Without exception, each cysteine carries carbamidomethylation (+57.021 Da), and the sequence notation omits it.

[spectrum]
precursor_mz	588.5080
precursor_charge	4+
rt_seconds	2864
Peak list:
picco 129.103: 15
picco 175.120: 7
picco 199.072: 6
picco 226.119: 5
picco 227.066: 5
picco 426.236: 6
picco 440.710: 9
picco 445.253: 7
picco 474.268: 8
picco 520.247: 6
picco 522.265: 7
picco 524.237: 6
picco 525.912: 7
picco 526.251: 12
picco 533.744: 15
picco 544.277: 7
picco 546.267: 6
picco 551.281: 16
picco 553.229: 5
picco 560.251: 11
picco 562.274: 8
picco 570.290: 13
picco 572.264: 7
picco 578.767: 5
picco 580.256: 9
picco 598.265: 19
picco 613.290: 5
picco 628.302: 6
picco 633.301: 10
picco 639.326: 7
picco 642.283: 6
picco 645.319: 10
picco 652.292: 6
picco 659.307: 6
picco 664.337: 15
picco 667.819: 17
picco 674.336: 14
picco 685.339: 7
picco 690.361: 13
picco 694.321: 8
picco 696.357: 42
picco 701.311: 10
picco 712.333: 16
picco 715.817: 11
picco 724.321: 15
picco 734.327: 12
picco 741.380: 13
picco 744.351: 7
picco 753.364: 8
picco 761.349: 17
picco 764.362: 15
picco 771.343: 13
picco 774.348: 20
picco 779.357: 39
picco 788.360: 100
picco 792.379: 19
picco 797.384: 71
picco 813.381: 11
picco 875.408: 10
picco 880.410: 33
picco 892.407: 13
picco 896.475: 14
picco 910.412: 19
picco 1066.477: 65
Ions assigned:
664.337  y5
880.410  y7 +SE
440.710  y7(2+)
1066.477  y9 +GE
533.744  y9(2+)
598.265  y10(2+) +E
129.103  y1-18
227.066  b2-18
Best hit: EDEEEKPAEVEGESEMKEEK (tentative)

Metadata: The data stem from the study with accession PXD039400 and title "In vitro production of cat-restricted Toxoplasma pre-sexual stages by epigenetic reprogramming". The study's record names Homo sapiens and Toxoplasma gondii RH. Recorded for this sample: strain: RH AP2XII-1 mAID / AP2XI-2 mAID; material: infected human foreskin fibroblast cells; genotype: AP2XII-1 and AP2XI-2 conditional double knockdown (auxin-inducible degron); treatment: indole-3-acetic acid (AP2 depletion); time: 48 h; medium: DMEM with 10% fetal bovine serum. The peptides come from proteins digested with trypsin. Which instrument? Q Exactive HF.